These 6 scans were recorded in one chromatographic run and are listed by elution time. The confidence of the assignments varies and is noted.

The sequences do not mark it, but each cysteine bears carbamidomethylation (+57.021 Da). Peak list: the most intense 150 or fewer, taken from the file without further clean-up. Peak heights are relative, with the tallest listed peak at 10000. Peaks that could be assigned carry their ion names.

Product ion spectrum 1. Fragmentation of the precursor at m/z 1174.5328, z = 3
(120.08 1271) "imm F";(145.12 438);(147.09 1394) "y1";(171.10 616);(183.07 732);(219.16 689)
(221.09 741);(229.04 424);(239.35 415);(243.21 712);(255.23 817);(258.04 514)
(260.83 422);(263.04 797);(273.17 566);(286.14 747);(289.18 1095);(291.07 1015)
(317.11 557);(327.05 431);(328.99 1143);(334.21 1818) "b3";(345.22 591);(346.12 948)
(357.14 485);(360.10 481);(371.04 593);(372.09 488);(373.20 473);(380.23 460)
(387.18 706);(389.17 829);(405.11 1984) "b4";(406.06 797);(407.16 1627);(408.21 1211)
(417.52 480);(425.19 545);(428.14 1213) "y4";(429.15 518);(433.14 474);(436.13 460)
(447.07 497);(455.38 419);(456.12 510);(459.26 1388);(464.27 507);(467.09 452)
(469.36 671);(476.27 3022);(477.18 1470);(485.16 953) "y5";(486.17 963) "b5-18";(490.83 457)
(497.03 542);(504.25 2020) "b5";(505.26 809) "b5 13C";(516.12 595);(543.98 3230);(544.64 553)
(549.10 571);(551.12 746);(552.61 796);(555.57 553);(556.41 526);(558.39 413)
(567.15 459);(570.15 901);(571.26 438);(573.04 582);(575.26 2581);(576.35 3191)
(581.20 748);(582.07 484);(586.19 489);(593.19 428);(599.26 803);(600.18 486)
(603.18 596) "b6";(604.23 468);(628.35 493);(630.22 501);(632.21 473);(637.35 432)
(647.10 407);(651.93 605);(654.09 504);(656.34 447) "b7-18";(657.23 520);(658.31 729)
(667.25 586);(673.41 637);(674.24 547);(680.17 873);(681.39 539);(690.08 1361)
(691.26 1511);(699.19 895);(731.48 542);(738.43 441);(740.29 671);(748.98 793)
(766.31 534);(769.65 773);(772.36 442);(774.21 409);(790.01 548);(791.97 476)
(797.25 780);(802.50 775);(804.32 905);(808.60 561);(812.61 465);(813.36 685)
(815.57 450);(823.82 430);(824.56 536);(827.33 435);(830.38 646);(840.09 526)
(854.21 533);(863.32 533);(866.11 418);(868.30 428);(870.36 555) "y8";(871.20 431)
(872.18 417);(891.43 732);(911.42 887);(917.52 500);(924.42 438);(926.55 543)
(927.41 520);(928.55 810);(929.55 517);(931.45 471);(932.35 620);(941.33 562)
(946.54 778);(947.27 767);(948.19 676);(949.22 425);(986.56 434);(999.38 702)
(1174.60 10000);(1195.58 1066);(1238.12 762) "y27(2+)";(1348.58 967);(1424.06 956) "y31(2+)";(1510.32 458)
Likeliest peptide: ADFAVVAGDEASPTTGGSSGENEGTAGSAGPCKGPPSK picked at isotope +1
Estimated probability: 0.90

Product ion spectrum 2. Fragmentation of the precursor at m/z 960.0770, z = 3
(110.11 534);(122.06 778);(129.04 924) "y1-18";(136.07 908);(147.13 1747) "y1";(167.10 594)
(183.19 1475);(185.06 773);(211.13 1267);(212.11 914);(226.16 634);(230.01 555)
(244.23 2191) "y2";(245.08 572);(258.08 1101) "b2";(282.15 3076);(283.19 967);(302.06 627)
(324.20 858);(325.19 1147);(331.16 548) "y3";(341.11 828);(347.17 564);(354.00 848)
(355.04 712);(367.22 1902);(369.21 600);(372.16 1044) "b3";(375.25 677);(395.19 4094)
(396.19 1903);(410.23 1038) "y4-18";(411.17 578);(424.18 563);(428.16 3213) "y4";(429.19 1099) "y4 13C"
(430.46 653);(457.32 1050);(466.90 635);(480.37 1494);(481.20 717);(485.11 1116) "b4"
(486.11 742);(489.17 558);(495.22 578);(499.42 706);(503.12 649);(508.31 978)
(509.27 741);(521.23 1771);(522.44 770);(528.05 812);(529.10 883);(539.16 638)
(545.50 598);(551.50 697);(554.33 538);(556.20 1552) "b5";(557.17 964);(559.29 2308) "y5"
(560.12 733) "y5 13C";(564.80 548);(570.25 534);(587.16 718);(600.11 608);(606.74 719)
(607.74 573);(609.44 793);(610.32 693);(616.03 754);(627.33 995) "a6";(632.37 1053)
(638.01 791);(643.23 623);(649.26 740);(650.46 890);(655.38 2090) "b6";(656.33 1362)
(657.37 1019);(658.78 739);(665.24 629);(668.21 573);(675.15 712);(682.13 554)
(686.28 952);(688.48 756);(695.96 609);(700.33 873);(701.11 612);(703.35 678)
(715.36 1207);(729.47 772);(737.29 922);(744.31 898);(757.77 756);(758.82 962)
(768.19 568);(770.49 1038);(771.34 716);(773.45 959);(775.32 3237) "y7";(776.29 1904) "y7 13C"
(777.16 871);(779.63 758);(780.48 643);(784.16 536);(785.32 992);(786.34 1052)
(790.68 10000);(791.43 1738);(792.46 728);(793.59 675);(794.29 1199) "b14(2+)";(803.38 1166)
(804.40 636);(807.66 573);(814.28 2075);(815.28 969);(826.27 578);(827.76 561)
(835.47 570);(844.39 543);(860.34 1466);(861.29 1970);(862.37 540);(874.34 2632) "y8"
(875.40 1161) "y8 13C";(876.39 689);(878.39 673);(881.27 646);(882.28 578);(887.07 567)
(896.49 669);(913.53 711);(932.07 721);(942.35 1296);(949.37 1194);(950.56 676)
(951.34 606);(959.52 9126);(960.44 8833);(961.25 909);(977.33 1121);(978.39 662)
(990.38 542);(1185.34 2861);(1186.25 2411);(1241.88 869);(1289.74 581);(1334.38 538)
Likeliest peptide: CPNLAVKEADDDEEADDDVSEMPSPK picked at isotope +2
Estimated probability: 0.99

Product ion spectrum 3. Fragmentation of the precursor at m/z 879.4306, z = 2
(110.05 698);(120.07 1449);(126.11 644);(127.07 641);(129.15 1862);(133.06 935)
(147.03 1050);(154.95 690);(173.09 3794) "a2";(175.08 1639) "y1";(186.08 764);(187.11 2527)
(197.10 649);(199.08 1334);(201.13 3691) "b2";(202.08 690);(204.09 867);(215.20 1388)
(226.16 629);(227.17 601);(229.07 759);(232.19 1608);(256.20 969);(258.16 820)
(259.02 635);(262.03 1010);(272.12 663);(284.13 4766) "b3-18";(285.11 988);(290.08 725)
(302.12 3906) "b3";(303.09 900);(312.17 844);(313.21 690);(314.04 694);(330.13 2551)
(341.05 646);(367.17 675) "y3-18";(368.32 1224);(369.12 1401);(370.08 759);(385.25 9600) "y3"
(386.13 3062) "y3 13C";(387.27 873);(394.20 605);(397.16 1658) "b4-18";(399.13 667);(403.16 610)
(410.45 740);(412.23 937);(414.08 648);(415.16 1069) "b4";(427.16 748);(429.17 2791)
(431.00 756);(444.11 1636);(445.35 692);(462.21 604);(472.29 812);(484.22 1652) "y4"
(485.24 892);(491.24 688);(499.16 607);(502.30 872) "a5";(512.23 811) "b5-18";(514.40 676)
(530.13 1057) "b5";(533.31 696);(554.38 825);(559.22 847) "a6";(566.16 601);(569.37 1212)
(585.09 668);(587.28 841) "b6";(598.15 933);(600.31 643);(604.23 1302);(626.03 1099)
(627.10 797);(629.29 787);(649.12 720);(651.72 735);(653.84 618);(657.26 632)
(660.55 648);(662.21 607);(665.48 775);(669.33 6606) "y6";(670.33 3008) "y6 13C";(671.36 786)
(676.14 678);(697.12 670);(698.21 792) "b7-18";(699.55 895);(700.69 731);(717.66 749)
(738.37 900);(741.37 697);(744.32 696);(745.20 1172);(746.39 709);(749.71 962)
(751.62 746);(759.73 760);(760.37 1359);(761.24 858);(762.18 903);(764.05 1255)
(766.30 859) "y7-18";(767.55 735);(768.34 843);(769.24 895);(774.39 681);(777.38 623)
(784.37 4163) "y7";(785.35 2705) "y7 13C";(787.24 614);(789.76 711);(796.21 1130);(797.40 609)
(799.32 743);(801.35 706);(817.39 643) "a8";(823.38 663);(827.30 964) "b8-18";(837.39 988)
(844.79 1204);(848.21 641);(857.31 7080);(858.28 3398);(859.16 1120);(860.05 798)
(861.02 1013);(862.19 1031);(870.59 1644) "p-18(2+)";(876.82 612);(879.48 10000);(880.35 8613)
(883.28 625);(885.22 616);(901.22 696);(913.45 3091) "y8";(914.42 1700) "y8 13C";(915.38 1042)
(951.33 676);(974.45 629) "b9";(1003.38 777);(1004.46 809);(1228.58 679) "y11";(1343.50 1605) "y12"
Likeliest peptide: SLTLDGEEEN(deam)GQVPLR
Estimated probability: 0.95

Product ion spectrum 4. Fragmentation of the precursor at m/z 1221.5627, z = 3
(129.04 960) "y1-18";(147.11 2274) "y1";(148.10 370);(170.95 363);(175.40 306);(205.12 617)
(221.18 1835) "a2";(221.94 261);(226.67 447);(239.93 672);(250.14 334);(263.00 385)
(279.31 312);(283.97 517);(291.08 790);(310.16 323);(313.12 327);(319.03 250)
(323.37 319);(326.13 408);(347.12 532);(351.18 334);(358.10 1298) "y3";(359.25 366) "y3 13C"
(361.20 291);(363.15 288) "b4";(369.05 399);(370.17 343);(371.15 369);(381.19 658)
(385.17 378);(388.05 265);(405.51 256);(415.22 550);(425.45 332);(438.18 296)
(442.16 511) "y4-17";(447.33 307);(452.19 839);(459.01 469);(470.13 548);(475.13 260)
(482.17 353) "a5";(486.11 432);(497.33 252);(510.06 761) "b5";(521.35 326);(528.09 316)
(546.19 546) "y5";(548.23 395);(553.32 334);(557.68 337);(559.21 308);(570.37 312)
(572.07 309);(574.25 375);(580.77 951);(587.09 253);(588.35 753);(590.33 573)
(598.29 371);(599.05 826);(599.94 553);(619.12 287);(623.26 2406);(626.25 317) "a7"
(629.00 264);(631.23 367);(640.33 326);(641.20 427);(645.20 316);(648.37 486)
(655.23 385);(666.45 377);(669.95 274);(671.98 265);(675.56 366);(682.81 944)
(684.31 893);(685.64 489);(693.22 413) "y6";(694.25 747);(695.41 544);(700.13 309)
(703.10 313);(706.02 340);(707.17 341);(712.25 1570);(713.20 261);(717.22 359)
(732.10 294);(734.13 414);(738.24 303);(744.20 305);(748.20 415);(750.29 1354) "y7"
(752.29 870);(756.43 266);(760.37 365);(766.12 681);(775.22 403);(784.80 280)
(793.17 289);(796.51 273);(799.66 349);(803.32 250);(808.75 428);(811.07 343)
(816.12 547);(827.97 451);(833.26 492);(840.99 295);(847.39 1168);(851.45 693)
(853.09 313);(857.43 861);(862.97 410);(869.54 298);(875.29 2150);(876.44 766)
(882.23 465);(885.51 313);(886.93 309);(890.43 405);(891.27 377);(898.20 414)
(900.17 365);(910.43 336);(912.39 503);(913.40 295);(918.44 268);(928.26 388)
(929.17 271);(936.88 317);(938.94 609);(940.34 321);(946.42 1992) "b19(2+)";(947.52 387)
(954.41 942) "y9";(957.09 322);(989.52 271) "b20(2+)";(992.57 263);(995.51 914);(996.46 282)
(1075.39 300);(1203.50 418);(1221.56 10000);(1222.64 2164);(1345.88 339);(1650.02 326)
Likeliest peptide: TFGGFGSSSFGEQKPAGTFSSGGGSVASQGFGFSTPNK picked at isotope +1
Estimated probability: 0.50
Competing matches: TFGGFGSSSFGEQ(deam)KPAGTFSSGGGSVASQGFGFSTPNK 0.20; TFGGFGSSSFGEQKPAGTFSSGGGSVASQ(deam)GFGFSTPNK 0.10

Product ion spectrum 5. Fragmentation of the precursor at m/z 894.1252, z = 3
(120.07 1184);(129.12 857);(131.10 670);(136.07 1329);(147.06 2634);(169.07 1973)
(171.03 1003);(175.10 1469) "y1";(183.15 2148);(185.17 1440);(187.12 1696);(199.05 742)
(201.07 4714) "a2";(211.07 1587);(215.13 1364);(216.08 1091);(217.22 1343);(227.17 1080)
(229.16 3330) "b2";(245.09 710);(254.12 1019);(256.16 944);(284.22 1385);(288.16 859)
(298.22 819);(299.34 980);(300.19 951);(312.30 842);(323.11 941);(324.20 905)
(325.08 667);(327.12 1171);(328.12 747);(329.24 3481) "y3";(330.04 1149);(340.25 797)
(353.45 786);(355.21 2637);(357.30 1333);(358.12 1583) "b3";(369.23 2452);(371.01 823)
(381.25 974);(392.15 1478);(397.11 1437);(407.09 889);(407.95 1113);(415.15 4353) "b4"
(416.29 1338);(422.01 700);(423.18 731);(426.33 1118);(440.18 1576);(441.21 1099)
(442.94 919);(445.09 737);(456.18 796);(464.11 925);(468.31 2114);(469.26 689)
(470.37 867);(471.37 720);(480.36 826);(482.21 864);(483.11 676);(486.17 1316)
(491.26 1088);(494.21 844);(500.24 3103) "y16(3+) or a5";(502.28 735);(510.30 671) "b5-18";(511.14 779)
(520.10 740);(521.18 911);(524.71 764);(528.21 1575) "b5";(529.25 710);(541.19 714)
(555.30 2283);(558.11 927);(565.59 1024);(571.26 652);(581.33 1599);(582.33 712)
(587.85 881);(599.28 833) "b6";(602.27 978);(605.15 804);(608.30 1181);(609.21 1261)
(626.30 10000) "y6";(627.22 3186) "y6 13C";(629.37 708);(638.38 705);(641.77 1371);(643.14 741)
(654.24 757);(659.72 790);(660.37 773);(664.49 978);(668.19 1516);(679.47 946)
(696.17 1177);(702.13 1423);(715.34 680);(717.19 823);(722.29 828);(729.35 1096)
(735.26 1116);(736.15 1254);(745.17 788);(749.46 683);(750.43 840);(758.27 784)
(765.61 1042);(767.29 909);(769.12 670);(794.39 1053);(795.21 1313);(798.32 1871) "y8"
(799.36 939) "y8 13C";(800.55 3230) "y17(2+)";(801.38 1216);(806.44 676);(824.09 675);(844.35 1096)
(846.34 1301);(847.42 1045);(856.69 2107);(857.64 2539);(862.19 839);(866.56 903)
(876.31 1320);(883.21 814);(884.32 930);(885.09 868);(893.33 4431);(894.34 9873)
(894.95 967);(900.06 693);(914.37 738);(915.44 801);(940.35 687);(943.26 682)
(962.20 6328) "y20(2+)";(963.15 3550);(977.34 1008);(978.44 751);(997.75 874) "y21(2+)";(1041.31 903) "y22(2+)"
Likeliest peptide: DLEGLASAPIITGSQADGGKGDPLSPGR picked at isotope +1
Estimated probability: 0.99

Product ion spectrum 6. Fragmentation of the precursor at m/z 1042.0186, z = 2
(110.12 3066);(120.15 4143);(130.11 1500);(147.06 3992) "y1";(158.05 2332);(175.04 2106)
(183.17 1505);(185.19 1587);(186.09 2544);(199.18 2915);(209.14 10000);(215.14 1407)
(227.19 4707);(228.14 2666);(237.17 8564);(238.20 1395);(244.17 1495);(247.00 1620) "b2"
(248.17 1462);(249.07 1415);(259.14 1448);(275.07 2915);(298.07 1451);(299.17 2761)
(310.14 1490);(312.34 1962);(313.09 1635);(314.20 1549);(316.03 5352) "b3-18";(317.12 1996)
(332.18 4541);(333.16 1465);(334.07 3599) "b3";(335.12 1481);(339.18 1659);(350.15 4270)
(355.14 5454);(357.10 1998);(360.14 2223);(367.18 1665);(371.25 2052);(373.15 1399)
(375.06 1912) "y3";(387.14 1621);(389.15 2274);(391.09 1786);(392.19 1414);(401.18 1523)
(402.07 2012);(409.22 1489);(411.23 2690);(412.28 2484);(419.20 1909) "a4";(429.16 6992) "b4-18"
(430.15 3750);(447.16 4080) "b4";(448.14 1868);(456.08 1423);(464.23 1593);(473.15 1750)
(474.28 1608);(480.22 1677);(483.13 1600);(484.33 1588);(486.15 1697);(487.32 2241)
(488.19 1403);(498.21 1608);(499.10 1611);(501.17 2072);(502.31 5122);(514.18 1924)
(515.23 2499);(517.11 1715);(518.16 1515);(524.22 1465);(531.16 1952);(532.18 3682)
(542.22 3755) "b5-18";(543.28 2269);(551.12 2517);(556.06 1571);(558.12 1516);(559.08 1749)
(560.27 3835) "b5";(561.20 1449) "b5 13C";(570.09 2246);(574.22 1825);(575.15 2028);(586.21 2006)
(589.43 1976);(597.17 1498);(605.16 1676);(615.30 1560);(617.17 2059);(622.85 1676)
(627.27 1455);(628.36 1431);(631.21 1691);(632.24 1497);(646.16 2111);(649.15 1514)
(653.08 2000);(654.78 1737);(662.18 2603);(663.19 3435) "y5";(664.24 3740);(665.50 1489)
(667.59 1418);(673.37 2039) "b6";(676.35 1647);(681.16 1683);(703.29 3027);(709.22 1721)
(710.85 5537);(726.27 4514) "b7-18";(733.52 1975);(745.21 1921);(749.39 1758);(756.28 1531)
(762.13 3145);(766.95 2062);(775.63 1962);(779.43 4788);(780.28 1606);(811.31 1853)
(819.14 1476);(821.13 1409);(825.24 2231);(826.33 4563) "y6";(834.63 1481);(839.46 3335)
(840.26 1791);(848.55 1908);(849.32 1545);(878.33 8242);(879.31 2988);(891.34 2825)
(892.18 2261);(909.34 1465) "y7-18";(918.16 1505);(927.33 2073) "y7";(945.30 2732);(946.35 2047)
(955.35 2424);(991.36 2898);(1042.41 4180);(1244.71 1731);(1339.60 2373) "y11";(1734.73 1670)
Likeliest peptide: MDSLLIAGQINTYCQN(deam)IK
Estimated probability: 0.75
Competing matches: HVINFDLPSDIEEYVHR 0.05

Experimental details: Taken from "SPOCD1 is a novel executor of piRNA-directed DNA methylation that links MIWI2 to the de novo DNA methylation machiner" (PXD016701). The sample derives from Mus musculus. Sample conditions: material: foetal testis; time: embryonic day 16.5; genotype: Spocd1 HA-tagged (Spocd1HA/+); treatment: benzonase; extract: anti-HA immunoprecipitation. The digesting enzyme was trypsin. Spectra were acquired by HCD fragmentation; the instrument was Orbitrap Fusion Lumos. Fragment tolerance: 0.5 m/z.